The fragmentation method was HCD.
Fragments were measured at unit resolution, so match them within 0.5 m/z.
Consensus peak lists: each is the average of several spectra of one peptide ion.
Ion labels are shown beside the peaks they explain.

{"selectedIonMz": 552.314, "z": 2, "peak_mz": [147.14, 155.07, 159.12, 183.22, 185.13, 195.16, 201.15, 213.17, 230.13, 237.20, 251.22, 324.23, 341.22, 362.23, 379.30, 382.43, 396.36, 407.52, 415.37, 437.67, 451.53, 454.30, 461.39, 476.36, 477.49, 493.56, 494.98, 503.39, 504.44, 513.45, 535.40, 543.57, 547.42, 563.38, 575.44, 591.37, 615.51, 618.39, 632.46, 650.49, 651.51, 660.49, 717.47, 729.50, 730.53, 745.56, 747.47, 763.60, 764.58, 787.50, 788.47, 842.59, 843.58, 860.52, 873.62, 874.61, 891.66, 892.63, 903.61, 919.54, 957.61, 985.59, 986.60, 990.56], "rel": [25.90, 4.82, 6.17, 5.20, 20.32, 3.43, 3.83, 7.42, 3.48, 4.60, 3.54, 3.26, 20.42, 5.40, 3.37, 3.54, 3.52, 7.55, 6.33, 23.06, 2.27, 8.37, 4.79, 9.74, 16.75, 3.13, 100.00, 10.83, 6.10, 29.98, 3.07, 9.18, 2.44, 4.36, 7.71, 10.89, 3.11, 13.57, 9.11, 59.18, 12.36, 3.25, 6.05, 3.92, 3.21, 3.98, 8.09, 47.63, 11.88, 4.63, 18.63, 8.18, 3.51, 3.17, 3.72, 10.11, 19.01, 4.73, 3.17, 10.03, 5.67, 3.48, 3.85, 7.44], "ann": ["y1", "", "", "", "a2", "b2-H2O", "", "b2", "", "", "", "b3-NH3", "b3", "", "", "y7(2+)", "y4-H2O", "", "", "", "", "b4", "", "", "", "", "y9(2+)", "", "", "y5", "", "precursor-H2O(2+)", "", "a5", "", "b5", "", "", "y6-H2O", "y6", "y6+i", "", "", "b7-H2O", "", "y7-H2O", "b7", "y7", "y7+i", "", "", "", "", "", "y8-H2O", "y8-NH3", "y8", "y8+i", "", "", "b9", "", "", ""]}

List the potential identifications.
DPQIHVGPLK [99%]

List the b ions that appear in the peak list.
b2, b3, b4, b5, b7 and b9.